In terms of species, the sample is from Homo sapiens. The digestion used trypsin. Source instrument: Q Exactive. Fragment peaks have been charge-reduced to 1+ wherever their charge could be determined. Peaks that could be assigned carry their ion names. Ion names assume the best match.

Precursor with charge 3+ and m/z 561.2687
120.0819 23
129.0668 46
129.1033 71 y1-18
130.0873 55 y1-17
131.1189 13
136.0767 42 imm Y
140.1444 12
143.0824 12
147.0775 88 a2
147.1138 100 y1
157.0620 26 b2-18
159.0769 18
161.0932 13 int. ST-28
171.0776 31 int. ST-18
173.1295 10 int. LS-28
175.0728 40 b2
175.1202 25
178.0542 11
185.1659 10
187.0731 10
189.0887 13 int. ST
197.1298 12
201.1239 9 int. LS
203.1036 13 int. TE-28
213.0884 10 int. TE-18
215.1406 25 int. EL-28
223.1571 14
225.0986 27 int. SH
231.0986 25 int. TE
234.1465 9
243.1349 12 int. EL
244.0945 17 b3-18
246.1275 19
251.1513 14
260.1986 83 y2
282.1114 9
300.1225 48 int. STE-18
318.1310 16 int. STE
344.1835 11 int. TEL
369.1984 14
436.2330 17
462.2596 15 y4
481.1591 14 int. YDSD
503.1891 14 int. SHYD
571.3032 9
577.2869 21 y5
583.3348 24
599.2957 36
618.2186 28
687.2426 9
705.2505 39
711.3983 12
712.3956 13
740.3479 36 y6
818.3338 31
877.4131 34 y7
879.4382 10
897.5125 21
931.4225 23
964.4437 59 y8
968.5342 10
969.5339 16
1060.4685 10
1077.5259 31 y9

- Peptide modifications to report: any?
  No, none.

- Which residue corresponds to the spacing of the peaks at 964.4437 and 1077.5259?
  Spacing 113.0822 -> leucine or isoleucine (L/I), residue mass 113.0841.

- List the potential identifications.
  #1 SSSTELLSHYDSDIK: high